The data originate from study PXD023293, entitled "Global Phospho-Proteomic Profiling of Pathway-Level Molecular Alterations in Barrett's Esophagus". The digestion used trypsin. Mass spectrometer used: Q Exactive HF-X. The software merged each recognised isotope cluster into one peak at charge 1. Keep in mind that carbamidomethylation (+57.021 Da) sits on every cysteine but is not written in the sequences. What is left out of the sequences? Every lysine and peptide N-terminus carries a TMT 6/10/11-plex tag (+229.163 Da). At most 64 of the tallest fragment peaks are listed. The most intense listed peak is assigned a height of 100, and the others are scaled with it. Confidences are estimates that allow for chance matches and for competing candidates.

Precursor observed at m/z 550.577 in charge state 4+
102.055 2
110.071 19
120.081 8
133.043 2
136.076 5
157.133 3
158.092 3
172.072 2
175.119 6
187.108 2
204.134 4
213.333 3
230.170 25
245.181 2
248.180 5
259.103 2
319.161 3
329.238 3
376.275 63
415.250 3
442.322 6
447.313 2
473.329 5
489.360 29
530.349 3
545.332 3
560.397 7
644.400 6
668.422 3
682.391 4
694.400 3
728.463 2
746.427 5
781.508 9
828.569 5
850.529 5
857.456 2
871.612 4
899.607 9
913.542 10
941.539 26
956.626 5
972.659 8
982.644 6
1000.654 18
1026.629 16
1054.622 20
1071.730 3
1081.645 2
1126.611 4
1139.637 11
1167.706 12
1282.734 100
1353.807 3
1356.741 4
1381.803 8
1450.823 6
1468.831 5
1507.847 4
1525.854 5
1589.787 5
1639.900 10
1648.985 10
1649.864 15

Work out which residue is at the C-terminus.
Lysine [K].

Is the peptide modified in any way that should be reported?
None.

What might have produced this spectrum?
GKHCILDVSGNAIK [99%]

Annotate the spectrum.
| m/z | ion |
|---|---|
| 110.071 | immonium H |
| 133.043 | immonium C(cam) |
| 172.072 | int. GN |
| 187.108 | int. VS |
| 230.170 | tag ion |
| 245.181 | y2²⁺ |
| 259.103 | int. SGN |
| 376.275 | y1 |
| 489.360 | y2 |
| 560.397 | y3 |
| 781.508 | b3 |
| 913.542 | a4 |
| 941.539 | b4 |
| 1026.629 | a5 |
| 1054.622 | b5 |
| 1167.706 | b6 |
| 1282.734 | b7 |
| 1353.807 | a8 |
| 1381.803 | b8 |
| 1450.823 | b9-H2O |
| 1468.831 | b9 |
| 1507.847 | b10-H2O |
| 1525.854 | b10 |
| 1639.900 | b11 |